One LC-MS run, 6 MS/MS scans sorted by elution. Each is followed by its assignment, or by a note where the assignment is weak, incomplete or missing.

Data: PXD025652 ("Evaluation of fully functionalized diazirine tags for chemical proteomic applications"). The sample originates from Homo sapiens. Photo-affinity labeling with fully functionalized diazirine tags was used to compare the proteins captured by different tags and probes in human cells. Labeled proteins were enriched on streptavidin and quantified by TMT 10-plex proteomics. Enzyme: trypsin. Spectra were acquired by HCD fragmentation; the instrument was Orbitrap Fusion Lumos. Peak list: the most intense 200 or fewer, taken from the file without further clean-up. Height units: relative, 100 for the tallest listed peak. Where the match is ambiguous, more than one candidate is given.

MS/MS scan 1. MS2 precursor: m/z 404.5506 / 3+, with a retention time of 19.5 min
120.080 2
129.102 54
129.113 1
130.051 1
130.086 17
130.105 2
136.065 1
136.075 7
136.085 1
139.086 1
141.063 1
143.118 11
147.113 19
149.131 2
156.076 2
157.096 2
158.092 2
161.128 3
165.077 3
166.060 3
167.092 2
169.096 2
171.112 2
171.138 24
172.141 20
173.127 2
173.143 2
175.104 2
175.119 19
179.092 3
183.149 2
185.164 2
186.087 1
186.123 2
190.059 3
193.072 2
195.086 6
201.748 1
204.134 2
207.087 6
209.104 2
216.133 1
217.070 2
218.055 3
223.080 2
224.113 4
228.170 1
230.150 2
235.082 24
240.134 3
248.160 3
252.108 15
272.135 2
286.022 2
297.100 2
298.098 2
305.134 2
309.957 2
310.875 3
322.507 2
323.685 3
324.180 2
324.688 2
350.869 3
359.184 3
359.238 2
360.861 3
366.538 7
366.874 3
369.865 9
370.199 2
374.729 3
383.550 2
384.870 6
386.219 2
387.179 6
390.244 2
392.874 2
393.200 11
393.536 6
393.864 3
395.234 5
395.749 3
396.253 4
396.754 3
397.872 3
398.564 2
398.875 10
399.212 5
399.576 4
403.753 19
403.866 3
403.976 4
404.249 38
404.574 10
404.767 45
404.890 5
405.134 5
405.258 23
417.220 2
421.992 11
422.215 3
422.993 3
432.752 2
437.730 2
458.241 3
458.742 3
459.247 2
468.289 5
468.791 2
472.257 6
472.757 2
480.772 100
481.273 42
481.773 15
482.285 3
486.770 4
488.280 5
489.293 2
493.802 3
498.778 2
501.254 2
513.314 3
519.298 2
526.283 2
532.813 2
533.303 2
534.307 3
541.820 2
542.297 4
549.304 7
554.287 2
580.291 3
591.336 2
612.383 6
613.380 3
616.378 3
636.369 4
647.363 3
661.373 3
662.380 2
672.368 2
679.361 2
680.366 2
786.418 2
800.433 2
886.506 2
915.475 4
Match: NHPR[Dimethyl]VYQNR
P(correct): 0.85
Identified fragments: imm. R at 129.113, imm. Y at 136.075, y1-NH3 at 158.092, y1 at 175.119, a2 at 224.113, b2-NH3 at 235.082, b2 at 252.108, y2-NH3 at 272.135, y8^3+ at 366.538, y8^3+ 13C at 366.874, p-NH3^3+ at 398.875, y3-H2O at 399.212, y3 at 417.220, y7-NH3^2+ at 472.257, y7-NH3^2+ 13C at 472.757, y7^2+ at 480.772, y7^2+ 13C at 481.273, y7^2+ 13C2 at 481.773, b4 at 533.303, y8^2+ at 549.304, y4 at 580.291, y5 at 679.361

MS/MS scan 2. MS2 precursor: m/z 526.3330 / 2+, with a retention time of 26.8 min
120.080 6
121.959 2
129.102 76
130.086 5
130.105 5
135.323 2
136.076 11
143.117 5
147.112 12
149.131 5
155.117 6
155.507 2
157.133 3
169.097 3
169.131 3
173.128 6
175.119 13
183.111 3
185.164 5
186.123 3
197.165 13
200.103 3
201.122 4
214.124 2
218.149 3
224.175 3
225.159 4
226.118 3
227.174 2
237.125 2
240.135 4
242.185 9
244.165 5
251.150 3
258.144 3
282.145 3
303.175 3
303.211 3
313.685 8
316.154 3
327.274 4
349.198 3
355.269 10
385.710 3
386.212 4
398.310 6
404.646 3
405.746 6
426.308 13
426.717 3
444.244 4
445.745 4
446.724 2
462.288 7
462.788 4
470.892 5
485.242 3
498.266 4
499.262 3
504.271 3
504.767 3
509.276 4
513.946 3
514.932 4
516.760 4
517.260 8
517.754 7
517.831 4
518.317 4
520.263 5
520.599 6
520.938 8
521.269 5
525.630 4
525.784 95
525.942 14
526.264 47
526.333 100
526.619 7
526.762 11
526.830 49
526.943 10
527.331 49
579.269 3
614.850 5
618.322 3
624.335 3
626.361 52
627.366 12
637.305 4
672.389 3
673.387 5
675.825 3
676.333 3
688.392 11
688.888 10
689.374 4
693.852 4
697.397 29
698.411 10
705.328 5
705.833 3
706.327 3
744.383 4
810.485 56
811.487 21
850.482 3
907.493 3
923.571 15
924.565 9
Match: KLLN[Deamidated]KHGIK
P(correct): 0.85
Identified fragments: y1-H2O at 129.102, y1-NH3 at 130.086, y1-H2O 13C at 130.105, y1 at 147.112, b2-H2O at 224.175, b2-NH3 at 225.159, b2 at 242.185, a3 at 327.274, y6^2+ at 349.198, b3 at 355.269, y7^2+ at 405.746, y8^2+ at 462.288, y8^2+ 13C at 462.788, p-NH3^2+ at 517.831, p^2+ at 526.333, p^2+ 13C at 526.830, p^2+ 13C2 at 527.331, y6 at 697.397, y7 at 810.485, y7 13C at 811.487, y8 at 923.571

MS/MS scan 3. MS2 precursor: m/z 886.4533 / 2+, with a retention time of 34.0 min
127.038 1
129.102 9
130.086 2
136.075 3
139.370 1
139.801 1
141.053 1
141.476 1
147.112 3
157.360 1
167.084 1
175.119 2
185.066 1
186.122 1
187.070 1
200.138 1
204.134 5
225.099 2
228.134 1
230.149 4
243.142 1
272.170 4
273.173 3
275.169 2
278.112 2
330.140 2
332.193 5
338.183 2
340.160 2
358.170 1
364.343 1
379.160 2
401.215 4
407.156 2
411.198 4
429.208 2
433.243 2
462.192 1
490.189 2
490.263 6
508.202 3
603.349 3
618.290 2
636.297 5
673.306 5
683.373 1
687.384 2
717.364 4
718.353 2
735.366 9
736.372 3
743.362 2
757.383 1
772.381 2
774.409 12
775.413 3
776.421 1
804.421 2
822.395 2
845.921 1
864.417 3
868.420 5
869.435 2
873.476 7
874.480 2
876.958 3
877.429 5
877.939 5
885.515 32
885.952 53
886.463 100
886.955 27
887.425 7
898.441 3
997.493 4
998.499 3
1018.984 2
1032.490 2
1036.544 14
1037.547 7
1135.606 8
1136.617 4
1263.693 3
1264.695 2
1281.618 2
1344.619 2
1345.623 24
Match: YGGETKVYVGNLGTGAGK at M+1
P(correct): 0.99
Identified fragments: y1-H2O at 129.102, y1-NH3 at 130.086, imm. Y at 136.075, y1 at 147.112, y2-H2O at 186.122, int(GE) at 187.070, int(NL-CO) at 200.138, y2 at 204.134, int(NL) at 228.134, int(TK) at 230.149, y3 at 275.169, b3 at 278.112, y4 at 332.193, a4 at 379.160, b4 at 407.156, y5 at 433.243, b5-H2O at 490.189, y6 at 490.263, b5 at 508.202, y7 at 603.349, b6-H2O at 618.290, b6 at 636.297, b7-H2O at 717.364, b7 at 735.366, b7 13C at 736.372, y9-NH3 at 757.383, y9 at 774.409, y9 13C at 775.413, y9 13C2 at 776.421, y17^2+ at 804.421, y10 at 873.476, y10 13C at 874.480, p-H2O^2+ at 876.958, p-NH3^2+ at 877.429, p^2+ at 885.952, b8 at 898.441, b9 at 997.493, b9 13C at 998.499, y11 at 1036.544, y11 13C at 1037.547, y12 at 1135.606, y12 13C at 1136.617, y13 at 1263.693, y13 13C at 1264.695

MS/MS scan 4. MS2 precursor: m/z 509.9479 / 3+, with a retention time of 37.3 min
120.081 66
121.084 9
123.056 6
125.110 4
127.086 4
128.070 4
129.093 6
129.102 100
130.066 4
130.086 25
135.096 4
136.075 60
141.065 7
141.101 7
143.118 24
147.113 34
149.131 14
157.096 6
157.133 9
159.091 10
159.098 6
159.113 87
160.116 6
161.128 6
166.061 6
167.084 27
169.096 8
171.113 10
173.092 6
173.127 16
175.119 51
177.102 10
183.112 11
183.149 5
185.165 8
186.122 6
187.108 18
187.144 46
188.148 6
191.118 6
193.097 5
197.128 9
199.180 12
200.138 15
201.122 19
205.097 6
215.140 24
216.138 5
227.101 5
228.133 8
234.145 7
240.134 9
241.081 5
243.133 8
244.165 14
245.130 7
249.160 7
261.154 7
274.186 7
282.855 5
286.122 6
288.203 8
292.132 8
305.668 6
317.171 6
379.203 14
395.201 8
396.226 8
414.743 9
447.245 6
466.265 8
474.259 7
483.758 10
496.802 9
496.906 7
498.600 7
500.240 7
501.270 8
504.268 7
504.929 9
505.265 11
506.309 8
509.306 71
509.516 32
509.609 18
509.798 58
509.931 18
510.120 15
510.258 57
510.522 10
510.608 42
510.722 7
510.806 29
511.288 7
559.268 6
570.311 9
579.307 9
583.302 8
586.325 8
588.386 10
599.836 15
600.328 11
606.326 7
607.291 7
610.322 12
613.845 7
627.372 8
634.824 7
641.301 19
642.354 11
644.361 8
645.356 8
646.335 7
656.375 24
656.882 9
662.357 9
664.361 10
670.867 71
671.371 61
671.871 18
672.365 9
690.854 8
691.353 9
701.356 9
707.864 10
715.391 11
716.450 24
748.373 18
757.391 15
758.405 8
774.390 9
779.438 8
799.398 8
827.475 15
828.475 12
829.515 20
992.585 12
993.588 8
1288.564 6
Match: SVGGSFYLQSKVVR at M+1
P(correct): 0.99
Identified fragments: imm. F at 120.081, imm. F 13C at 121.084, imm. Y at 136.075, a2 at 159.113, a2 13C at 160.116, b2-H2O at 169.096, y1 at 175.119, b2 at 187.108, a3 at 216.138, y2 at 274.186, y8^2+ at 496.802, y5 at 588.386, y10^2+ at 613.845, y11^2+ at 642.354, y12-NH3^2+ at 662.357, y12^2+ at 670.867, y12^2+ 13C at 671.371, y12^2+ 13C2 at 671.871, y6 at 716.450, y7 at 829.515, y8 at 992.585, y8 13C at 993.588

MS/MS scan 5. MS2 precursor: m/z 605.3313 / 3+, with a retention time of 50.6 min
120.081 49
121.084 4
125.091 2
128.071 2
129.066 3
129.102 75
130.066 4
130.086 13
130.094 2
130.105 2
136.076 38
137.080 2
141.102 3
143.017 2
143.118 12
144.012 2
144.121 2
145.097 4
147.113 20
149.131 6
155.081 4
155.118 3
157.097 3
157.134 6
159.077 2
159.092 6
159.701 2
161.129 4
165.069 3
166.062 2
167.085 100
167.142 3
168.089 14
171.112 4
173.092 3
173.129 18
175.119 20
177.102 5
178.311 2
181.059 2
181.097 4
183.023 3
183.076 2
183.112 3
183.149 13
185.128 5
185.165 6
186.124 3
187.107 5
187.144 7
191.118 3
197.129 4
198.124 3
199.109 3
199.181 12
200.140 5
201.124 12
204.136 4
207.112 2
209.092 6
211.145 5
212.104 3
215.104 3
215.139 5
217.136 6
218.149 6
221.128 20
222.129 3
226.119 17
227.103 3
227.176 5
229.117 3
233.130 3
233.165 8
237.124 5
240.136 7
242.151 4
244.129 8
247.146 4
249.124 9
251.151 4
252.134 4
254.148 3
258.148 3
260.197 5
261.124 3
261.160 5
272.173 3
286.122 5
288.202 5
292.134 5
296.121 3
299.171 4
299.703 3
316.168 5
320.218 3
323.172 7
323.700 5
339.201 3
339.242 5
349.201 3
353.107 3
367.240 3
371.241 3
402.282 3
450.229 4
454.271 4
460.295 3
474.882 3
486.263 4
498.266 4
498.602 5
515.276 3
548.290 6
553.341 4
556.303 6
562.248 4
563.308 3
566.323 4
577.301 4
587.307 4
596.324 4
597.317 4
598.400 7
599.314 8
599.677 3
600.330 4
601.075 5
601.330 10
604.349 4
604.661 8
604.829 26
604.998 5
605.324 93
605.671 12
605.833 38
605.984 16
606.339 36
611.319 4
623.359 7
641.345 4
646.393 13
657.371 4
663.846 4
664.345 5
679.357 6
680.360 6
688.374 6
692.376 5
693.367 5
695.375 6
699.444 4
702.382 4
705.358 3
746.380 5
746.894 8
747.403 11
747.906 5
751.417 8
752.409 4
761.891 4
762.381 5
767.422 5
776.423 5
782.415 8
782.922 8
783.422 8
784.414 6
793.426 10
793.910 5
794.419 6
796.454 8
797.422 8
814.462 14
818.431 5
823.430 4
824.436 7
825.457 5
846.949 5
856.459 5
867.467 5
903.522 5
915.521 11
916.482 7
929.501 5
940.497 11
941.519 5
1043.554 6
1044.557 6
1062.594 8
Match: KFIAYQFTDTPLQIK at M+1
P(correct): 0.80
Competing matches: KFIAYQ[Deamidated]FTDTPLQIK (0.05)
The extra dalton could be deamidation or an isotope peak.
Identified fragments (first sequence): imm. F at 120.081, imm. F 13C at 121.084, y1-H2O at 129.102, y1-NH3 at 130.086, imm. Y at 136.076, imm. Y 13C at 137.080, y1 at 147.113, b3-H2O^2+ at 186.124, y2 at 260.197, y5^2+ at 299.703, b3-H2O at 371.241, b4 at 460.295, y10-NH3^2+ at 587.307, y5 at 598.400, p-NH3^3+ at 599.314, b5 at 623.359, y6 at 699.444, b6 at 751.417, y7-H2O at 796.454, y7 at 814.462, y8 at 915.521, y9 at 1062.594

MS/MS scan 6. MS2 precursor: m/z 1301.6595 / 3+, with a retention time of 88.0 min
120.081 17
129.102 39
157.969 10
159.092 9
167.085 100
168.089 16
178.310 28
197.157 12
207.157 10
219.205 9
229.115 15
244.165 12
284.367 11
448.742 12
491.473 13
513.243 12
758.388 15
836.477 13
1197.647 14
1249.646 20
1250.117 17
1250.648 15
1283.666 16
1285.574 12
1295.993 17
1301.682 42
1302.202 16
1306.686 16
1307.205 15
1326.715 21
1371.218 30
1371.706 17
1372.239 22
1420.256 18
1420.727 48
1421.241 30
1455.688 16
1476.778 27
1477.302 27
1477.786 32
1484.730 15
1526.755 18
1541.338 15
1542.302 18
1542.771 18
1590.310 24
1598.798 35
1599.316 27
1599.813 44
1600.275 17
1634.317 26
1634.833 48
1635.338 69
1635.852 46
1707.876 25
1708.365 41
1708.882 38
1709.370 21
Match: GVDNTFADELVELSTALEHQEYITFLEDLKSFVK at M+2
P(correct): 0.55
Identified fragments: imm. F at 120.081, a2 at 129.102, y7 at 836.477, y21^2+ at 1249.646, y11 at 1326.715, y24^2+ at 1420.256, y25^2+ at 1476.778, y27-NH3^2+ at 1590.310, y27^2+ at 1598.798, y28^2+ at 1634.317, y29^2+ at 1707.876, y29^2+ 13C at 1708.365